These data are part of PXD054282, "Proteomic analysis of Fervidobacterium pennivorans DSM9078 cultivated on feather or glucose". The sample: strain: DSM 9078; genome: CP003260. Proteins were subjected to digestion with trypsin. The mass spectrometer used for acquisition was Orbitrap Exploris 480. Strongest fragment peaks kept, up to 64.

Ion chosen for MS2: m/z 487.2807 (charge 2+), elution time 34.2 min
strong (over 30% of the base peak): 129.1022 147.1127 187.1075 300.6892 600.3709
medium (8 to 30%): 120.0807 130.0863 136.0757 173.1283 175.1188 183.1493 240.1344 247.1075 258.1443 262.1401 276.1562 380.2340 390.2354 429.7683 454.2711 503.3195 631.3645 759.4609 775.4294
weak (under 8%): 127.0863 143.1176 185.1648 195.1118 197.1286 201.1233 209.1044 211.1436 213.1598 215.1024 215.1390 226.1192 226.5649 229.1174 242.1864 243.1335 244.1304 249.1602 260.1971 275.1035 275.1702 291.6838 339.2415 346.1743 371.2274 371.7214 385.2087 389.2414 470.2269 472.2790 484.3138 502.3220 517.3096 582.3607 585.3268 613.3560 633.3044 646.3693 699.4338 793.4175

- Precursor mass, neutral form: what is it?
  972.547 Da = 2 × (m/z − 1.00728).

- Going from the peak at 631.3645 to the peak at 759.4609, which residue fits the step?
  The residue matching the gap of 128.0964 is lysine (K), residue mass 128.0950.

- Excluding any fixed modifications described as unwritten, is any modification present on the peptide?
  Modifications to report: none.

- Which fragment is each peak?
  147.1127 = y1 | 276.1562 = y2 | 389.2414 = y3 | 502.3220 = y4 | 631.3645 = y5 | 759.4609 = y6 | 380.2340 = y6^2 | 429.7683 = y7^2 | 215.1024 = b2 | 585.3268 = b5 | 129.1022 = y1-H2O | 130.0863 = y1-NH3 | 258.1443 = y2-H2O | 371.2274 = y3-H2O | 484.3138 = y4-H2O | 613.3560 = y5-H2O | 371.7214 = y6-NH3^2 | 187.1075 = a2

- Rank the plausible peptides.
  DVKELIEK
Match confidence: 99%

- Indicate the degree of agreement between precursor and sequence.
  The error is -2.4 ppm relative to the theoretical m/z of 487.2819.

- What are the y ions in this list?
  y1, y2, y3, y4, y5, y6 and y7.

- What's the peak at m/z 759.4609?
  That's y6 at m/z 759.4609, in other words the last 6 residues (KELIEK), charge 1+.